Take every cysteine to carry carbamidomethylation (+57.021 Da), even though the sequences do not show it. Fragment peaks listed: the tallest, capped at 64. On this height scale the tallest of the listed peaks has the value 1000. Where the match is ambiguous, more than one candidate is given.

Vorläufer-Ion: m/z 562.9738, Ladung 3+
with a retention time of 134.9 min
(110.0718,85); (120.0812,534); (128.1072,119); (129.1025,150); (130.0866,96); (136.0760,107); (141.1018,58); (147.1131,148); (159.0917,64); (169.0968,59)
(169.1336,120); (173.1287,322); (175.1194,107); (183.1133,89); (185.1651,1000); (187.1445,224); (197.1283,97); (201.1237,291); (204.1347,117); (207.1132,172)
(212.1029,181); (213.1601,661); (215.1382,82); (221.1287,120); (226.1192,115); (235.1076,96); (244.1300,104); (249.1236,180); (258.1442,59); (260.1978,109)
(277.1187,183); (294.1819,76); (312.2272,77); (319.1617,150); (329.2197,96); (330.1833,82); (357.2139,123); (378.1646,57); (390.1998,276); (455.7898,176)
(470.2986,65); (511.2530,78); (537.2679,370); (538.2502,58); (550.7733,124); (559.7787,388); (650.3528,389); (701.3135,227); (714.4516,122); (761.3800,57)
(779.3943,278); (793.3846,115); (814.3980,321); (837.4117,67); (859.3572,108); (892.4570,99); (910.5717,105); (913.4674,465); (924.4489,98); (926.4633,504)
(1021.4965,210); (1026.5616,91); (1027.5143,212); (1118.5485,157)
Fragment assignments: 147.1131 [y1 +K] | 260.1978 [y2 +L] | 837.4117 [y7] | 924.4489 [y8 +S] | 1021.4965 [y9 +P] | 511.2530 [y9^2] | 1118.5485 [y10 +P] | 559.7787 [y10^2] | 213.1601 [b2 +VI] | 312.2272 [b3 +V] | 129.1025 [y1-H2O] | 130.0866 [y1-NH3] | 357.2139 [y3-H2O] | 550.7733 [y10-H2O^2] | 185.1651 [a2] | 226.1192 [internal VSG-H2O] | 244.1300 [internal VSG] | 258.1442 [internal SGL] | 159.0917 [W immonium]
Top candidate: VIVSGLPPSGSW[Trp->Kynurenin]QDLK (moderate, 65%); else VLVSGLPPSGSW[Trp->Kynurenin]QDLK (very low, 20%)

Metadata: Sample conditions: organism: Gallus gallus; fraction: high-pH fraction 7. The protease used was trypsin. The fragmentation method was HCD, and the measurements were made on Q Exactive.